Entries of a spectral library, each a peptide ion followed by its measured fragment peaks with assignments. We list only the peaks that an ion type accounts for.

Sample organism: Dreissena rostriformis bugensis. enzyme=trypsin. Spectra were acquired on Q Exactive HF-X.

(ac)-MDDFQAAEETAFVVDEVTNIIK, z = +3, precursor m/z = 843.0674
BEGIN PEAKS
- m/z: 104.053; height: 204; id: Imm-M
- m/z: 120.081; height: 944; id: Imm-F
- m/z: 130.086; height: 115; id: y(1)-NH3
- m/z: 146.063; height: 539; id: a(1)
- m/z: 147.113; height: 255; id: y(1)
- m/z: 174.058; height: 999; id: b(1)
- m/z: 201.086; height: 124; id: AE internal
- m/z: 203.067; height: 153; id: DD-CO internal
- m/z: 231.062; height: 193; id: DD internal
- m/z: 260.197; height: 191; id: y(2)
- m/z: 276.133; height: 176; id: FQ internal
- m/z: 289.086; height: 295; id: b(2)
- m/z: 329.182; height: 100; id: TNI internal
- m/z: 330.132; height: 75; id: AEE internal
- m/z: 344.145; height: 127; id: VDE internal
- m/z: 373.280; height: 80; id: y(3)
- m/z: 376.118; height: 86; id: a(3)
- m/z: 378.129; height: 101; id: DDF internal
- m/z: 404.112; height: 755; id: b(3)
- m/z: 487.324; height: 245; id: y(4)
- m/z: 506.187; height: 86; id: DDFQ internal
- m/z: 523.189; height: 162; id: a(4)
- m/z: 551.181; height: 411; id: b(4)
- m/z: 588.370; height: 323; id: y(5)
- m/z: 679.238; height: 125; id: b(5)
- m/z: 687.441; height: 192; id: y(6)
- m/z: 750.275; height: 443; id: b(6)
- m/z: 816.480; height: 233; id: y(7)
- m/z: 821.314; height: 137; id: b(7)
- m/z: 931.512; height: 616; id: y(8)
- m/z: 1030.580; height: 708; id: y(9)
- m/z: 1129.643; height: 295; id: y(10)
- m/z: 1276.721; height: 255; id: y(11)
- m/z: 1347.751; height: 101; id: y(12)
END PEAKS
Posterior probability: 0.99

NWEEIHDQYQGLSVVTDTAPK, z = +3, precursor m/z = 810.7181
BEGIN PEAKS
- m/z: 110.072; height: 479; id: Imm-H
- m/z: 129.102; height: 561; id: y(1)-H2O
- m/z: 130.086; height: 214; id: y(1)-NH3
- m/z: 136.076; height: 999; id: Imm-Y
- m/z: 147.113; height: 368; id: y(1)
- m/z: 244.166; height: 721; id: y(2)
- m/z: 273.136; height: 501; id: a(2)
- m/z: 301.129; height: 294; id: b(2)
- m/z: 416.251; height: 332; id: y(4)
- m/z: 632.322; height: 308; id: y(6)
- m/z: 731.389; height: 596; id: y(7)
- m/z: 830.455; height: 283; id: y(8)
- m/z: 917.493; height: 633; id: y(9)
- m/z: 1052.461; height: 229; id: b(8)
- m/z: 1087.614; height: 325; id: y(11)
END PEAKS
Posterior probability: 0.90

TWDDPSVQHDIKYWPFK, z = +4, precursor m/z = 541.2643
BEGIN PEAKS
- m/z: 120.081; height: 679; id: Imm-F
- m/z: 129.102; height: 700; id: y(1)-H2O
- m/z: 130.086; height: 238; id: y(1)-NH3
- m/z: 136.076; height: 287; id: Imm-Y
- m/z: 147.113; height: 434; id: y(1)
- m/z: 159.091; height: 424; id: Imm-W
- m/z: 200.139; height: 322; id: VQ-CO internal
- m/z: 228.135; height: 249; id: VQ internal
- m/z: 260.139; height: 999; id: a(2)
- m/z: 288.135; height: 364; id: b(2)
- m/z: 294.181; height: 193; id: y(2)
- m/z: 391.234; height: 849; id: y(3)
- m/z: 548.953; height: 232; id: y(13)^3
- m/z: 549.289; height: 367; id: y(13)^3 isotope
- m/z: 577.310; height: 270; id: y(4)
- m/z: 617.326; height: 193; id: y(9)^2
- m/z: 664.309; height: 178; id: PSVQHD internal
- m/z: 740.376; height: 192; id: y(5)
- m/z: 774.405; height: 194; id: y(12)^2
- m/z: 774.904; height: 322; id: y(12)^2 isotope
- m/z: 822.932; height: 264; id: y(13)^2
END PEAKS
Posterior probability: 0.99